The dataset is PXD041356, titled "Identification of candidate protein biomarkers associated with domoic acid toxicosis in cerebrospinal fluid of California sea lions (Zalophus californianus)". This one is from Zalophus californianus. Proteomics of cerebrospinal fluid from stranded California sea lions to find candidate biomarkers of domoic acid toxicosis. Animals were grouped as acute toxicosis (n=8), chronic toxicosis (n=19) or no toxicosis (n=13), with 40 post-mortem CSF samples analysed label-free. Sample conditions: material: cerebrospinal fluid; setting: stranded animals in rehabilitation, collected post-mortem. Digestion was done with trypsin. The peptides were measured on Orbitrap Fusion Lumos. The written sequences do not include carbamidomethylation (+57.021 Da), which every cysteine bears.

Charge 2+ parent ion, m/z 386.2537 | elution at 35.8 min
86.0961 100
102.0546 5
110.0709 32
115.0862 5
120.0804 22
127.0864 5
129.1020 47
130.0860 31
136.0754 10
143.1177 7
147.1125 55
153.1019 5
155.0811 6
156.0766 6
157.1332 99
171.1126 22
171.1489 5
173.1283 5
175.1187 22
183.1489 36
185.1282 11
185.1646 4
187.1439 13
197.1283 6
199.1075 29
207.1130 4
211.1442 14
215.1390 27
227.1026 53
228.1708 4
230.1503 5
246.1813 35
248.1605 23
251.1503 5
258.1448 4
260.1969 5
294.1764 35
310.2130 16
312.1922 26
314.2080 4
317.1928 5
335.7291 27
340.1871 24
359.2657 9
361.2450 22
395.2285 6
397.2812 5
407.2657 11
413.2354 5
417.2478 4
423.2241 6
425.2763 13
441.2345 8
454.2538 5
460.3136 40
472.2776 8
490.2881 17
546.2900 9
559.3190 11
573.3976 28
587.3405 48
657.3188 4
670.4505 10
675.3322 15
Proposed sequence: TPITIVK
Confidence: secure
Lower-ranked matches: none found
Error: +3.4 ppm
Bond coverage: 6 of 6
Protein: Gelsolin (GSN, A0A6P9FCQ6)
Position in protein: 737-743
Species: Zalophus californianus
Neutral mass: 770.493 Da
Order taken from the database: none
Fragment ions:
86.0961 100 L/I immonium
102.0546 5 n/a
110.0709 32 n/a
115.0862 5 n/a
120.0804 22 n/a
127.0864 5 n/a
129.1020 47 y1-H2O
130.0860 31 y1-NH3
136.0754 10 n/a
143.1177 7 n/a
147.1125 55 y1
153.1019 5 n/a
155.0811 6 n/a
156.0766 6 n/a
157.1332 99 n/a
171.1126 22 a2
171.1489 5 n/a
173.1283 5 n/a
175.1187 22 n/a
183.1489 36 n/a
185.1282 11 n/a
185.1646 4 n/a
187.1439 13 n/a
197.1283 6 n/a
199.1075 29 b2
207.1130 4 n/a
211.1442 14 n/a
215.1390 27 n/a
227.1026 53 n/a
228.1708 4 y2-H2O
230.1503 5 n/a
246.1813 35 y2
248.1605 23 n/a
251.1503 5 n/a
258.1448 4 n/a
260.1969 5 n/a
294.1764 35 n/a
310.2130 16 n/a
312.1922 26 b3
314.2080 4 internal TIV
317.1928 5 n/a
335.7291 27 y6^2
340.1871 24 n/a
359.2657 9 y3
361.2450 22 n/a
395.2285 6 b4-H2O
397.2812 5 n/a
407.2657 11 n/a
413.2354 5 b4
417.2478 4 n/a
423.2241 6 n/a
425.2763 13 internal PITI
441.2345 8 n/a
454.2538 5 n/a
460.3136 40 y4
472.2776 8 n/a
490.2881 17 n/a
546.2900 9 n/a
559.3190 11 n/a
573.3976 28 y5
587.3405 48 n/a
657.3188 4 n/a
670.4505 10 y6
675.3322 15 n/a